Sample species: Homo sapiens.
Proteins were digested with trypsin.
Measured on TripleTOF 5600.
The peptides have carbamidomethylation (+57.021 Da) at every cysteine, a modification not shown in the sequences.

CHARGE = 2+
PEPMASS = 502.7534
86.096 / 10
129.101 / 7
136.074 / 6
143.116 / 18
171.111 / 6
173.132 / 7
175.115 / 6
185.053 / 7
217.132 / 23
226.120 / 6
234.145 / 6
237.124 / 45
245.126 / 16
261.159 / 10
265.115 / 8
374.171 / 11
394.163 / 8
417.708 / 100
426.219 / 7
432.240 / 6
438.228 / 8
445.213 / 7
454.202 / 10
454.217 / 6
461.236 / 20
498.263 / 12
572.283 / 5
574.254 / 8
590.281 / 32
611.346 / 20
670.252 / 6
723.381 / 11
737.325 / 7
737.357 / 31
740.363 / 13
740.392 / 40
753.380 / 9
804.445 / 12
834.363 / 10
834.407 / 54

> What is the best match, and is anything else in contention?
GLPFEAENK
Confidence: 99%
Not ruled out: nothing close

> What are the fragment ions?
- 417.71: y7++
- 834.41: y7+
- 590.28: y5+
- 737.36: y6+
- 461.24: y4+
- 143.12: a2+
- 261.16: y2+
- 86.10: imm. L/I
- 574.25: PFEAE internal
- 445.21: PFEA internal
- 171.11: b2+
- 572.28: y5-H2O+

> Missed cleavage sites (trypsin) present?
None present.

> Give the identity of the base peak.
It is y7++ at m/z 417.708: the last 7 residues (PFEAENK), charge 2+.